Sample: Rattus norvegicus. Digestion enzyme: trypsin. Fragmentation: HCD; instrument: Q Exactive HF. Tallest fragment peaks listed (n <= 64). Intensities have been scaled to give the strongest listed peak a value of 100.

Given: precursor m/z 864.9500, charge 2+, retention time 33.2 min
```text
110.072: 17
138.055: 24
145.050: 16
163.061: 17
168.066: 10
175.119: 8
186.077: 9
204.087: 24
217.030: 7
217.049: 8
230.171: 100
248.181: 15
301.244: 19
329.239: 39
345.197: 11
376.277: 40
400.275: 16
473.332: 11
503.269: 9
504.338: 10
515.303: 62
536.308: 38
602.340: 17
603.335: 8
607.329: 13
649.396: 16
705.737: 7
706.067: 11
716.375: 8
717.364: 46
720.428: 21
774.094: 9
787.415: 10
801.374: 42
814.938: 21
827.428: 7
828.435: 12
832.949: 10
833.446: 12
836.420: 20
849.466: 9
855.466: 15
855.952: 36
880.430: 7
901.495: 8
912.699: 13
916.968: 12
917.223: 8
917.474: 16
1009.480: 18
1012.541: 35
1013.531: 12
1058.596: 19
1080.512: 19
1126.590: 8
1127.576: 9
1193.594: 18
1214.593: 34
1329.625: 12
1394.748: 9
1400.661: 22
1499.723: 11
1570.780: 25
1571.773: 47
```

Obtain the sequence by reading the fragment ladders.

Given a precursor m/z of 864.9500 and a charge of 2+, the neutral mass equals 1727.885 Da.

y-ion ladder, read starting at the C-terminus, from H2O plus a proton (19.018):
y1 376.277: +357.259 = K(+229.16)
y2 536.308: +160.031 = C(+57.02)
y3 649.396: +113.088 = L/I
y4 720.428: +71.032 = A
y5 849.466: +129.038 = E
y6 1012.541: +163.075 = Y
y7 1127.576: +115.035 = D
y8 1214.593: +87.017 = S
y9 1329.625: +115.032 = D
y10 1400.661: +71.036 = A
Whole peptide (MH+) minus the last y ion: 328.23 = V with the terminal +229.16

The b-ion series, read from the N-terminus, with a start of 1.007 (one proton):
b1 329.239: +328.232 = V with the terminal +229.16
b2 400.275: +71.036 = A
b3 515.303: +115.028 = D
b4 602.340: +87.037 = S
b5 717.364: +115.024 = D
b6 880.430: +163.066 = Y
b7 1009.480: +129.050 = E
b8 1080.512: +71.032 = A
b9 1193.594: +113.082 = L/I
Gap from the last b ion to MH+ - H2O: 517.29 = a gap (could be C(+57.02) + K(+229.16), in either order)

The matched sequence, (+229.16)-VADSDYEAIC(+57.02)K(+229.16), has a theoretical mass of 1727.881 Da. The masses do not tell L from I, so that choice is not read from the ladders.

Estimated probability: 99%
Fragment ions: {"376.277": "y1", "536.308": "y2", "649.396": "y3", "720.428": "y4", "849.466": "y5", "1012.541": "y6", "1127.576": "y7", "1214.593": "y8", "1329.625": "y9", "1400.661": "y10", "329.239": "b1", "400.275": "b2", "515.303": "b3", "602.340": "b4", "717.364": "b5", "880.430": "b6", "1009.480": "b7", "1080.512": "b8", "1193.594": "b9", "301.244": "a1", "855.952": "p-H2O 2+", "230.171": "intact tag"}